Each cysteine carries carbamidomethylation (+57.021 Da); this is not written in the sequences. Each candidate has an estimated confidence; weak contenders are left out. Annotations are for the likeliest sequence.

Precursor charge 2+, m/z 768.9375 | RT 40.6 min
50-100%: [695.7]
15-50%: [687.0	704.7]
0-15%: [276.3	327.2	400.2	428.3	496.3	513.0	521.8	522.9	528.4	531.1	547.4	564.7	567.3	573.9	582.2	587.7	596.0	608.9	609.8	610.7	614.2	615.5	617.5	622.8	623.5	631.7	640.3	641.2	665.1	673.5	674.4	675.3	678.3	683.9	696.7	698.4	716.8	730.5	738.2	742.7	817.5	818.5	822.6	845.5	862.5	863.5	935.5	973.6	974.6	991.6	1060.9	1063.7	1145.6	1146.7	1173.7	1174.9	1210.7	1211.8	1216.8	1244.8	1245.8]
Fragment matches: 276.3 is y2 | 547.4 is y5 | 822.6 is y7 | 1210.7 is y10 | 428.3 is b4 | 862.5 is b7 | 631.7 is b11^2 | 695.7 is b12^2 | 698.4 is b6-NH3 | 845.5 is b7-NH3 | 973.6 is b8-NH3 | 1173.7 is b10-NH3 | 1244.8 is b11-NH3 | 400.2 is a4 | 863.5 is b7 iso1 | 974.6 is b8-NH3 iso1 | 1211.8 is y10 iso1 | 1245.8 is b11-NH3 iso1
ID: VARTMRFKSLAKE
Chance of being right: 0.99
Next best: -
Formula: C67H117N21O18S
Monoisotopic mass: 1535.8606 Da
Precursor error: -0.1 ppm
Matched intensity: 48%
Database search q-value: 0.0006
Protein's organism: Schizosaccharomyces pombe
Observed mass: 1535.860 Da

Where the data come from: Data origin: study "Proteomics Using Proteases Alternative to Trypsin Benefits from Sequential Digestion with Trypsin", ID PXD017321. The specimen is from Schizosaccharomyces pombe OY26. Experimental condition: strain: oy26; material: whole cell lysate; extract: in-gel digest with GluC. Protease for the digest: Glu-C. Tandem mass spectra were obtained on LTQ Orbitrap Elite by means of CID fragmentation. Expect fragment mass errors of up to 0.5 m/z.